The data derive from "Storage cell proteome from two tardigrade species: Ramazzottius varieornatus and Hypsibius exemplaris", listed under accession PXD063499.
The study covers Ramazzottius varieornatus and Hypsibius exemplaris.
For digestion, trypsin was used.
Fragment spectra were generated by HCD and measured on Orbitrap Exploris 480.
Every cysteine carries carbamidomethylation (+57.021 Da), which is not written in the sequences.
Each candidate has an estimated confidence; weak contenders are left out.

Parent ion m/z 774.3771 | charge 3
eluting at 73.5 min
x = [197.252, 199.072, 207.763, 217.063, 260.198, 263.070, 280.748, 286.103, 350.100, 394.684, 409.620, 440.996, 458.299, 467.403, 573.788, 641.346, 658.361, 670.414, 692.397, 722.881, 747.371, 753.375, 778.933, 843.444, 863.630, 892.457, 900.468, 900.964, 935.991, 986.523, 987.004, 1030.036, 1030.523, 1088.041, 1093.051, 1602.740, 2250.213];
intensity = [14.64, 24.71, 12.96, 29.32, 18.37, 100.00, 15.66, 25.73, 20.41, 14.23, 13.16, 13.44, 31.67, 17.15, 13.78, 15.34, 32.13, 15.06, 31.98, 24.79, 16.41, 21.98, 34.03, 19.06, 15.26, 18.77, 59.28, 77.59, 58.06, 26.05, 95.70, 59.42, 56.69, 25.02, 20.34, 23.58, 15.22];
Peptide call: M[+15.9949]DSTANELEHTRIDSFPTIK 0.90
Elemental formula: C98H157N27O36S; Theoretical neutral mass: 2320.1005 Da; Mass error: +3.9 ppm; Explained intensity: 52%; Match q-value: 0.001; Taxon: Ramazzottius varieornatus; Observed mass: 2320.109 Da; Residues the ladder does not order: M1-D2, L8-D14, S15-F16, P17-T18, I19-K20
Peak assignments: 199.072 [b2-CH4SO] | 260.198 [y2] | 263.070 [b2] | 286.103 [b3-CH4SO] | 350.100 [b3] | 458.299 [y4] | 692.397 [y6] | 778.933 [y13^2+] | 843.444 [y14^2+] | 900.468 [y15^2+] | 900.964 [y15^2+ 13C] | 935.991 [y16^2+] | 986.523 [y17^2+] | 1030.036 [y18^2+]